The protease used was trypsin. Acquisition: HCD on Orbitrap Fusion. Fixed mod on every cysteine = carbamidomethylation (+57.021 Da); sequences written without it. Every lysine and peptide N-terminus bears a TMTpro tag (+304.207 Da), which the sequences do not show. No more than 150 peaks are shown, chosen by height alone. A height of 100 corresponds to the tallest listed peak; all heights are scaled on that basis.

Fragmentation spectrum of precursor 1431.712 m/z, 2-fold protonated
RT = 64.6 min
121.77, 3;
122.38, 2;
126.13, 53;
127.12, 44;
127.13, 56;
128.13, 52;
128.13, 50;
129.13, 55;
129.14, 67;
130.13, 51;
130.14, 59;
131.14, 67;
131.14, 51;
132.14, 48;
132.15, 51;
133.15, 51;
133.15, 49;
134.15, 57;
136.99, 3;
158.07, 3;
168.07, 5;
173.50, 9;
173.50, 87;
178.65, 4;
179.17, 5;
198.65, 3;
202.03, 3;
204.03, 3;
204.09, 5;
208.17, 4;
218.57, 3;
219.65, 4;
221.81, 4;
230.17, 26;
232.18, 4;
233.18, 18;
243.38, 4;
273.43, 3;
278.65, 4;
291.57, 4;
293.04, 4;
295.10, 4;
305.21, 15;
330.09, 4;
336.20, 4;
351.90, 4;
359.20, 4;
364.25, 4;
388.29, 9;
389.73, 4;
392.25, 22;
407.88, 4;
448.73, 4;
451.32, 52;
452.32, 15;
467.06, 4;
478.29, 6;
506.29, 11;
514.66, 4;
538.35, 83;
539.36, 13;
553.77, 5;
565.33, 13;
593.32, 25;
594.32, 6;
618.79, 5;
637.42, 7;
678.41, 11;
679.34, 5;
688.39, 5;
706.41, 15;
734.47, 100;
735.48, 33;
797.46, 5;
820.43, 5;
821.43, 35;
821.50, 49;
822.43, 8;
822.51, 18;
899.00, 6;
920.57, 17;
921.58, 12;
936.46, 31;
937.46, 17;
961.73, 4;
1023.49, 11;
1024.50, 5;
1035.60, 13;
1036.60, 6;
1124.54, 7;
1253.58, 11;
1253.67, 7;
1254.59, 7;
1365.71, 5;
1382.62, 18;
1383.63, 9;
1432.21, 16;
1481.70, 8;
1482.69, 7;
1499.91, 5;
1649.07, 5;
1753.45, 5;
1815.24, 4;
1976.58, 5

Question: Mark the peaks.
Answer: [(451.32, "y1 +K"), (538.35, "y2 +S"), (637.42, "y3 +V"), (734.47, "y4 +P"), (821.50, "y5 +S"), (920.57, "y6 +V"), (1035.60, "y7 +D"), (1253.67, "y9 +SM"), (392.25, "b1 +S"), (506.29, "b2 +N"), (593.32, "b3 +S"), (706.41, "b4 +L"), (821.43, "b5 +D"), (936.46, "b6 +D"), (1023.49, "b7 +S"), (1124.54, "b8 +T"), (1253.58, "b9 +E"), (1382.62, "b10 +E"), (1481.70, "b11 +V"), (688.39, "b4-H2O"), (364.25, "a1"), (478.29, "a2"), (565.33, "a3"), (678.41, "a4"), (305.21, "cleaved tag"), (126.13, "reporter"), (127.12, "reporter"), (127.13, "reporter"), (128.13, "reporter"), (128.13, "reporter"), (129.13, "reporter"), (129.14, "reporter"), (130.13, "reporter"), (130.14, "reporter"), (131.14, "reporter"), (131.14, "reporter"), (132.14, "reporter"), (132.15, "reporter"), (133.15, "reporter"), (133.15, "reporter"), (134.15, "reporter"), (452.32, "y1 iso1"), (539.36, "y2 iso1"), (594.32, "b3 iso1"), (735.48, "y4 iso1"), (822.43, "b5 iso1"), (822.51, "y5 iso1"), (921.58, "y6 iso1"), (937.46, "b6 iso1"), (1024.50, "b7 iso1"), (1036.60, "y7 iso1"), (1254.59, "b9 iso1"), (1383.63, "b10 iso1"), (1482.69, "b11 iso1")]

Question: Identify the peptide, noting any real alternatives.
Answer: SNSLDDSTEEVQSMDVSPVSK
Estimated confidence: 99%

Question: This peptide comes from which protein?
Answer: MAP7 domain-containing protein 2 (Map7d2, D4A4L4), residues 665 to 685.

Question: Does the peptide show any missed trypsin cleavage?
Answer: Missed sites: 0.

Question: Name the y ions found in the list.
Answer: y1, y2, y3, y4, y5, y6, y7 and y9.

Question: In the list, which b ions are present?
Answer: b1, b2, b3, b4, b5, b6, b7, b8, b9, b10 and b11.